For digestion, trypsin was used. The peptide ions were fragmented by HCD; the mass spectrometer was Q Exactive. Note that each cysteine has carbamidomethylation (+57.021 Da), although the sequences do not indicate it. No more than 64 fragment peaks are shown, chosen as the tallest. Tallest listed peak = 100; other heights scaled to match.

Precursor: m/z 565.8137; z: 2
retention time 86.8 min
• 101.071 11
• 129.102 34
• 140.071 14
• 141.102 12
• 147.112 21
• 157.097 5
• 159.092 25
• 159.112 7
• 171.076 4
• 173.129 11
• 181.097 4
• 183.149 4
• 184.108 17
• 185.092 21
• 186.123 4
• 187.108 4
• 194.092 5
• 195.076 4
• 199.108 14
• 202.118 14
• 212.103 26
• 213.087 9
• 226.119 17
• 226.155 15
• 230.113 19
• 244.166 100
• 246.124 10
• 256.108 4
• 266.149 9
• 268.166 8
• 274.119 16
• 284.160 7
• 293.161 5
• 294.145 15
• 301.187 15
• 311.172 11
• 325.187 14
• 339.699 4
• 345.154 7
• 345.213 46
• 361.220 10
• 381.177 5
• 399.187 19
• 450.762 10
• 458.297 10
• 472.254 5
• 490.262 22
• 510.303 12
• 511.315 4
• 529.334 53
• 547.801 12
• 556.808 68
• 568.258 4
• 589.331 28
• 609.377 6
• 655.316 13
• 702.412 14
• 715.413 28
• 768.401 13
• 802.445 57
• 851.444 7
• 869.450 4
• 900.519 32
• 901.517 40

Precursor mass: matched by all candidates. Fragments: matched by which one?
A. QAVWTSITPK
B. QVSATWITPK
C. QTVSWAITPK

Option C. b and y ions matched: 4 for A, 4 for B and 9 for C.

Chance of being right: 0.99
Fragment matches: 244.17 is y2; 556.81 is precursor-H2O 2+; 802.45 is y7; 529.33 is y5; 345.21 is y3; 901.52 is y8; 129.10 is y1-H2O; 715.41 is y6; 212.10 is b2-H2O; 159.09 is imm. W; 147.11 is y1; 399.19 is b4-NH3; 230.11 is b2; 274.12 is int. SW; 226.16 is y2-H2O; 301.19 is a3; 202.12 is a2; 199.11 is int. TP; 655.32 is b6-H2O; 768.40 is b7-H2O; 101.07 is a1; 311.17 is b3-H2O; 246.12 is int. SW-CO; 458.30 is y4; 213.09 is b2-NH3; 345.15 is int. SWA; 159.11 is int. VS-CO; 472.25 is int. WAIT; 256.11 is int. SW-H2O; 869.45 is b8-H2O; 181.10 is int. TP-H2O; 187.11 is int. VS